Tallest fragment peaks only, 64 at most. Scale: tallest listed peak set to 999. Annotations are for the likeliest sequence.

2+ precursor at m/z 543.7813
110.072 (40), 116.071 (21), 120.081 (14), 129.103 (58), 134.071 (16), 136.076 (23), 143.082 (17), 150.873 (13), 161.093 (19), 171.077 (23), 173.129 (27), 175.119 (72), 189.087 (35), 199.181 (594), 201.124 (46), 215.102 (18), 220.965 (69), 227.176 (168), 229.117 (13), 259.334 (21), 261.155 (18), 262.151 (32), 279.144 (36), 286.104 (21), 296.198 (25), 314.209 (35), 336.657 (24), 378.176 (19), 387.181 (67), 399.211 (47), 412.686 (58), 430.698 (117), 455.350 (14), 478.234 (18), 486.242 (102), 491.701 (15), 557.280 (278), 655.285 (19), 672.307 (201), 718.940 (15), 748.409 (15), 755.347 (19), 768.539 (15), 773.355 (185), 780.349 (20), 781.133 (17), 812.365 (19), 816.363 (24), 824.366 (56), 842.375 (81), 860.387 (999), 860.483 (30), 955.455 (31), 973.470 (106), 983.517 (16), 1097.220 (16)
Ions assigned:
175.119  y1 +R
262.151  y2 +S
399.211  y3 +H
486.242  y4 +S
557.280  y5 +A
279.144  y5^2
672.307  y6 +D
336.657  y6^2
773.355  y7 +T
387.181  y7^2
860.387  y8 +S
430.698  y8^2
973.470  y9 +L
227.176  b2 +LL
314.209  b3 +S
655.285  y6-NH3
755.347  y7-H2O
378.176  y7-H2O^2
842.375  y8-H2O
955.455  y9-H2O
478.234  y9-H2O^2
296.198  b3-H2O
199.181  a2
161.093  int ST-CO
171.077  int ST-H2O
173.129  int LS-CO
189.087  int ST
201.124  int LS
110.072  immonium H
Proposed sequence: LLSTDASHSR
How sure: very strong
Modifications: none
Chemical formula: C44H75N15O17
Theoretical neutral mass: 1085.5465 Da
Intensity explained: 84%
Bonds covered: 9 of 9
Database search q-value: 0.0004
Protein match: Collagen alpha-1(XVII) chain (COL17A1, Q9UMD9)
Location: 1281-1290
Organism: Homo sapiens

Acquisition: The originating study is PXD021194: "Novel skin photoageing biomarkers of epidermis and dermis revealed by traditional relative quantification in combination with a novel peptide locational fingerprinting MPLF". The sample under study is from Homo sapiens. Recorded for this sample: material: skin epidermis. Enzymatic digestion was performed using trypsin. Instrument: Q Exactive; fragmentation: HCD.